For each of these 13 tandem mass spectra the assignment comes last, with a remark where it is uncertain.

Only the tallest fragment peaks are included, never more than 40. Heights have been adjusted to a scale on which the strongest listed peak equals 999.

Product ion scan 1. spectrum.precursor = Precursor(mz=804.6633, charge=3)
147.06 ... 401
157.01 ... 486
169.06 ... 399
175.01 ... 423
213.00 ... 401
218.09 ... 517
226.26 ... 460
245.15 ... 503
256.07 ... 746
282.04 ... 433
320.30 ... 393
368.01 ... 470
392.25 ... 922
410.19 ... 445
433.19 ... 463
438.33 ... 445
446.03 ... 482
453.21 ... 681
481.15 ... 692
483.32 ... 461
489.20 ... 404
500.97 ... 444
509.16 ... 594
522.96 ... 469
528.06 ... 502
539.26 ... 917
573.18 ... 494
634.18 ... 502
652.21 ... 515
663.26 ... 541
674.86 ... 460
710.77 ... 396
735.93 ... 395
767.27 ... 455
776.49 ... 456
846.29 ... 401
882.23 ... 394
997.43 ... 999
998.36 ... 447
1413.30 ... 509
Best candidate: SS(ph)VPSGGSLFGDDEDDDLFSSAK
Certainty: outside chance
Other candidates: SSVPSGGS(ph)LFGDDEDDDLFSSAK (outside chance); SSVPS(ph)GGSLFGDDEDDDLFSSAK (outside chance); S(ph)SVPSGGSLFGDDEDDDLFSSAK (outside chance)
Localization is not certain.
Matched peaks, taking the likeliest candidate: 147.06 (y1); 157.01 (b2-H3PO4); 218.09 (y2); 256.07 (b3-H3PO4); 392.25 (y4); 539.26 (y5); 634.18 (b7-H2O); 652.21 (b7); 767.27 (y7); 997.43 (y9); 998.36 (y9 iso1)

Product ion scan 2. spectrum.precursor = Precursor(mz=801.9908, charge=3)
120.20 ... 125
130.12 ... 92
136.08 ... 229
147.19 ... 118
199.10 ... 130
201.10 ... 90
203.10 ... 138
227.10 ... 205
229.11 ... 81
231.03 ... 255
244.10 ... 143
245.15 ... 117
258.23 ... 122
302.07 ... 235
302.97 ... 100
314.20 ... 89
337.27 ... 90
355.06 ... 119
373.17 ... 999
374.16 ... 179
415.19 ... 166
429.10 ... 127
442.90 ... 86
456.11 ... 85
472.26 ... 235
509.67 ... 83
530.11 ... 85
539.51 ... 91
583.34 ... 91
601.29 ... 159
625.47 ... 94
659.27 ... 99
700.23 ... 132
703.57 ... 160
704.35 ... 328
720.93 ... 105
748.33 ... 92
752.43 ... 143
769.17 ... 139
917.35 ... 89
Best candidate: no confident match

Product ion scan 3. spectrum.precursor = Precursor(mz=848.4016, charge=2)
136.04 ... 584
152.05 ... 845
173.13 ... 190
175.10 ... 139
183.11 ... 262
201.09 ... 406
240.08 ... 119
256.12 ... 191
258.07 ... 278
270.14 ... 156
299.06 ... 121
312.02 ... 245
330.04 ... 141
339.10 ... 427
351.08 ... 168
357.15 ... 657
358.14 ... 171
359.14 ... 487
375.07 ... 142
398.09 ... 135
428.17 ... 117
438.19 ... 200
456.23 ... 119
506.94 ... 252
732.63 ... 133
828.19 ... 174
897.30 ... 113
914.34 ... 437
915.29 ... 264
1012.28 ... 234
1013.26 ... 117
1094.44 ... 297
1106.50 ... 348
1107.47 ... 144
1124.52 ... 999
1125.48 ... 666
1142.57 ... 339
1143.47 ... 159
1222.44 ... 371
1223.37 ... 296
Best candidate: VTSSVPLPSGGTSS(ph)PSR
Certainty: probable
Other candidates: VTSSVPLPSGGTS(ph)SPSR (outside chance)
Localization is not certain.
Matched peaks, taking the likeliest candidate: 173.13 (a2); 175.10 (y1); 183.11 (b2-H2O); 201.09 (b2); 270.14 (b3-H2O); 357.15 (b4-H2O); 358.14 (b4-H2O iso1); 359.14 (y3); 375.07 (b4); 428.17 (y4-H3PO4); 456.23 (b5-H2O); 506.94 (y10++); 828.19 (y8); 897.30 (y9-H2O); 914.34 (y10-H3PO4); 915.29 (y9); 1012.28 (y10); 1013.26 (y10 iso1); 1124.52 (y12-H3PO4); 1125.48 (y11); 1222.44 (y12); 1223.37 (y12 iso1)

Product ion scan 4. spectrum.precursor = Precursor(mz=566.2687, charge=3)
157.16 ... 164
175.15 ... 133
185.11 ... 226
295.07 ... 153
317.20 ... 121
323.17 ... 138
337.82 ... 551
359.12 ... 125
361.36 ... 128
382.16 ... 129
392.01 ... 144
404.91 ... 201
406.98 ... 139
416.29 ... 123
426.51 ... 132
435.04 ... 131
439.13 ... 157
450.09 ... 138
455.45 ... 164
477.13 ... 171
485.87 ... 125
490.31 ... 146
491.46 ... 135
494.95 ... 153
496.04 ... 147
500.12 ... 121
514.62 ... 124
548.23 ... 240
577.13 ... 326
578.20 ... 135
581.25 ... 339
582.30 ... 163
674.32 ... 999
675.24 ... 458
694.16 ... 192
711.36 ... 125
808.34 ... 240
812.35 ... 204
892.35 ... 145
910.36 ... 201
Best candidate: RS(ph)SGLISELPSEEGR
Certainty: uncertain
Other candidates: RSS(ph)GLISELPSEEGR (uncertain)
Localization is not certain.
Matched peaks, taking the likeliest candidate: 157.16 (b3-H3PO4++ or y1-H2O); 175.15 (y1); 337.82 (y6++); 361.36 (y3); 382.16 (b7-H2O++); 406.98 (b8-H3PO4++); 490.31 (y4); 577.13 (y5); 578.20 (y5 iso1); 581.25 (b5); 582.30 (b5 iso1); 674.32 (y6); 675.24 (y6 iso1); 694.16 (b6); 812.35 (b8-H3PO4); 892.35 (b8-H2O); 910.36 (b8)

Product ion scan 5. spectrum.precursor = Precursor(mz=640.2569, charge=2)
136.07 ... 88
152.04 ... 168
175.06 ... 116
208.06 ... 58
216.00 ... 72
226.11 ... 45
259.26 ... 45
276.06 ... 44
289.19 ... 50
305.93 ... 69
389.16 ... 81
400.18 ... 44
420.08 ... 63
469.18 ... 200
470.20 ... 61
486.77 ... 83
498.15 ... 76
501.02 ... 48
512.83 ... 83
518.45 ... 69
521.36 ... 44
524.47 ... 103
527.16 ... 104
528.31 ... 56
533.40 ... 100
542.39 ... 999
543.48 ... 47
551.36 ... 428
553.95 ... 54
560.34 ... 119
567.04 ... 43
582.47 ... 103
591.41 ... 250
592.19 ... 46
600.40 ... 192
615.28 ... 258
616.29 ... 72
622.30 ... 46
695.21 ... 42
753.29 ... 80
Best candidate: no confident match

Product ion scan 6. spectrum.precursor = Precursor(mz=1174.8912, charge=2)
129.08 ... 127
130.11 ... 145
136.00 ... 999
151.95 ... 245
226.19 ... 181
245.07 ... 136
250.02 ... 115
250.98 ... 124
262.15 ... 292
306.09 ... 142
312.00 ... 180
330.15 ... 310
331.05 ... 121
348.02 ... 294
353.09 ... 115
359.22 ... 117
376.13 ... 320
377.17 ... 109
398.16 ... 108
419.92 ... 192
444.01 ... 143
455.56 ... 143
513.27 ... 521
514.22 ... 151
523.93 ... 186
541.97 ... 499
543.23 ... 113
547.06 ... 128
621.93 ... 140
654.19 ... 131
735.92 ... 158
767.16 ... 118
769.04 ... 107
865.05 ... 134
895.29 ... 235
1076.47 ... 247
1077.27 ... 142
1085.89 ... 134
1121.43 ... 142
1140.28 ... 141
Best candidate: no peptide assigned

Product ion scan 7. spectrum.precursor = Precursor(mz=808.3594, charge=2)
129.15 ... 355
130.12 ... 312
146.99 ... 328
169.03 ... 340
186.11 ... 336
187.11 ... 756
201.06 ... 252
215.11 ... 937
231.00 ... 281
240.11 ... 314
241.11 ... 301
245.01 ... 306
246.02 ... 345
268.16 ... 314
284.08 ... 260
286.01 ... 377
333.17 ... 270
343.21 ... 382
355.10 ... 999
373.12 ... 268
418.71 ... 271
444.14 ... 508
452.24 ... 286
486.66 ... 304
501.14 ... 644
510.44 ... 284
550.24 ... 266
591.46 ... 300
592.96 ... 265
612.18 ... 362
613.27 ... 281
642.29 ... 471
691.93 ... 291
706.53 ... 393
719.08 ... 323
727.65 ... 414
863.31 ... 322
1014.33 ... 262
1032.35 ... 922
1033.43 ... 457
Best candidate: DVASIPSES(ph)STESVK
Certainty: uncertain
Other candidates: DVASIPSESS(ph)TESVK (outside chance); DVASIPSESST(ph)ESVK (outside chance); DVASIPS(ph)ESSTESVK (outside chance)
Localization is not certain.
Matched peaks, taking the likeliest candidate: 129.15 (y1-H2O); 146.99 (y1); 187.11 (a2); 215.11 (b2); 246.02 (y2); 268.16 (b3-H2O); 286.01 (b3); 333.17 (y3); 355.10 (b4-H2O); 373.12 (b4); 1032.35 (y10-H3PO4)

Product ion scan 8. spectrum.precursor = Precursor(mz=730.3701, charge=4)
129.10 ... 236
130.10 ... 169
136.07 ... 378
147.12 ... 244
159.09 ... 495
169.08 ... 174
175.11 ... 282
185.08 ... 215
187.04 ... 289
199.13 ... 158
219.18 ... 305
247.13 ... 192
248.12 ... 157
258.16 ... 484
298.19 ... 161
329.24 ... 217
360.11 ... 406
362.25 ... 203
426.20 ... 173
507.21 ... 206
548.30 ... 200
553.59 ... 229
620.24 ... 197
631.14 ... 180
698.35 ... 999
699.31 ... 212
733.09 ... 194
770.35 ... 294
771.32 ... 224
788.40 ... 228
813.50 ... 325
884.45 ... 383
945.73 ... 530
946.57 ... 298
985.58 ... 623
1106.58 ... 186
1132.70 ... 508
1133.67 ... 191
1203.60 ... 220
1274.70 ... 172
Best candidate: unassigned

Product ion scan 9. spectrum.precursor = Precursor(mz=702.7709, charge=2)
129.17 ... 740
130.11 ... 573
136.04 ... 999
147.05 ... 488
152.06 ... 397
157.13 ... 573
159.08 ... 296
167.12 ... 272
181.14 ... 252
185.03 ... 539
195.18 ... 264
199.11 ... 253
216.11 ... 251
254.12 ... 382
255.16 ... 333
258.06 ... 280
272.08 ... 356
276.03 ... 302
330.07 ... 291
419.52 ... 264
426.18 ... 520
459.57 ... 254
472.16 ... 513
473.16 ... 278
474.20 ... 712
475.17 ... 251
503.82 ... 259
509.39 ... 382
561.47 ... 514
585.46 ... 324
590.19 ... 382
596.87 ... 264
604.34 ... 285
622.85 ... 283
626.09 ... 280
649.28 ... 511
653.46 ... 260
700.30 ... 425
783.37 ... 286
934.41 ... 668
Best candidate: SPSVS(ph)S(ph)PEPTEK
Certainty: probable
Other candidates: SPS(ph)VSS(ph)PEPTEK (outside chance)
Localization is not certain.
Matched peaks, taking the likeliest candidate: 147.05 (y1); 157.13 (a2); 167.12 (b2-H2O); 185.03 (b2); 254.12 (b3-H2O); 258.06 (y2-H2O); 272.08 (b3); 276.03 (y2); 474.20 (y4); 475.17 (y4 iso1); 700.30 (y6)

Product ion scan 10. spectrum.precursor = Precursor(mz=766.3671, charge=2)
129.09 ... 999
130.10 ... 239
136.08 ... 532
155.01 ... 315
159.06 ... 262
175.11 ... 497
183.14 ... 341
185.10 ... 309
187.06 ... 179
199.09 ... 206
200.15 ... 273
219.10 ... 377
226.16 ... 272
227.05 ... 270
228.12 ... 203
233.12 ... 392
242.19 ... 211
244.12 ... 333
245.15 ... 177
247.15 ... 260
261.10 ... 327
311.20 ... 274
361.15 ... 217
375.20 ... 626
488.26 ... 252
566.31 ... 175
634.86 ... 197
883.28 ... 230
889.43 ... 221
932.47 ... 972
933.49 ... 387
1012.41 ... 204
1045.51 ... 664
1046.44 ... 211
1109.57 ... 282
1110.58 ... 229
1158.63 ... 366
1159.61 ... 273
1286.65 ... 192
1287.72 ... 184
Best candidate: no reliable match

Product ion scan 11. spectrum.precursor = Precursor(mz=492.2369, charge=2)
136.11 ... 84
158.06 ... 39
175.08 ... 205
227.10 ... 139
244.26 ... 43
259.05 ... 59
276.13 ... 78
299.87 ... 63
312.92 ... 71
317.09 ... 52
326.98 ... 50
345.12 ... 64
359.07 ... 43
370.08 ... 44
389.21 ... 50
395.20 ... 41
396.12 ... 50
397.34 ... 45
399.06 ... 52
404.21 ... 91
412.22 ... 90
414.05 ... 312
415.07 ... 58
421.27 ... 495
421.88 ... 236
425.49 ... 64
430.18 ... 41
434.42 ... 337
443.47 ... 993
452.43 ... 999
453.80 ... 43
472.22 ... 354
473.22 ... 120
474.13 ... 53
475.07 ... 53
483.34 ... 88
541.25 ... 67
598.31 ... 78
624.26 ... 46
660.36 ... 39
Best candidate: SRTS(ph)PVTR
Certainty: probable
Matched peaks: 158.06 (y1-NH3); 175.08 (y1); 227.10 (b2-NH3); 244.26 (b2); 259.05 (y2-NH3); 276.13 (y2); 317.09 (a3); 345.12 (b3); 414.05 (b4-H3PO4); 415.07 (b4-H3PO4 iso1); 443.47 (parent-H3PO4++); 472.22 (y4); 473.22 (y4 iso1); 483.34 (parent-H2O++); 541.25 (y5-H3PO4)

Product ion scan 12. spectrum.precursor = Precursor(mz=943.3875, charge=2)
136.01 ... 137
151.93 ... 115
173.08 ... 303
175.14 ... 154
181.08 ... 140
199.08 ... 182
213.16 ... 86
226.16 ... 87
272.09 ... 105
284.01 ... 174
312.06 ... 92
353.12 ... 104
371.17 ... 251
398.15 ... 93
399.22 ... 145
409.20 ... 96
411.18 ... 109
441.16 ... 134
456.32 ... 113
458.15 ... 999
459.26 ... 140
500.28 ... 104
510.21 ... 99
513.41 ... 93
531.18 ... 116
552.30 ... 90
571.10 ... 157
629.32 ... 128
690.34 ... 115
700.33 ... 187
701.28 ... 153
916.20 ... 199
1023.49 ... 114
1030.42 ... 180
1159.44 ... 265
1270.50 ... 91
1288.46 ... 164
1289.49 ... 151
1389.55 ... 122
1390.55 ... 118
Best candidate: SIS(ph)ETEENTDELPGER
Certainty: uncertain
Other candidates: S(ph)ISETEENTDELPGER (uncertain)
Localization is not certain.
Matched peaks, taking the likeliest candidate: 173.08 (a2); 175.14 (y1); 399.22 (b4-H3PO4); 441.16 (y4-NH3); 458.15 (y4); 459.26 (y4 iso1); 500.28 (b5-H3PO4); 571.10 (y5 or y10-H2O++); 629.32 (b6-H3PO4); 700.33 (y6); 1030.42 (y9); 1159.44 (y10); 1270.50 (y11-H2O); 1288.46 (y11); 1289.49 (y11 iso1); 1389.55 (y12); 1390.55 (y12 iso1)

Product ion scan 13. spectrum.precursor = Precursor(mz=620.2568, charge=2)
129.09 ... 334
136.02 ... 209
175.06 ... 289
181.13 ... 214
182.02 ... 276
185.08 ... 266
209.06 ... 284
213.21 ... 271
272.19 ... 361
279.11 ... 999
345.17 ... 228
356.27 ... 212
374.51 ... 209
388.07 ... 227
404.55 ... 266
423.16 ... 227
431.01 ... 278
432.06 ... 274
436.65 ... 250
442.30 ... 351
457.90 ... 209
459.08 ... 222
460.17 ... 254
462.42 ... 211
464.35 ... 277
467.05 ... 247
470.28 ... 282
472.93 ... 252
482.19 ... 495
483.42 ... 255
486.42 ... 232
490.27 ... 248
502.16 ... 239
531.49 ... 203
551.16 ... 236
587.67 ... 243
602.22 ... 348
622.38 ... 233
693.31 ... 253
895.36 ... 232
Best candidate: MDSDAAS(ph)PLPR
Certainty: secure
Matched peaks: 175.06 (y1); 272.19 (y2); 431.01 (b4-H2O); 464.35 (y4-H2O); 482.19 (y4); 502.16 (b5-H2O); 551.16 (y5-H3PO4); 622.38 (y6-H3PO4); 693.31 (y7-H3PO4); 895.36 (y9-H3PO4)

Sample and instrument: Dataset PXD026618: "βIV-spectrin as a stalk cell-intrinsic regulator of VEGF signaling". Species of origin: Mus musculus. The peptides were measured on Orbitrap Fusion Lumos. Fragment masses are of low resolution, good to about 0.5 m/z.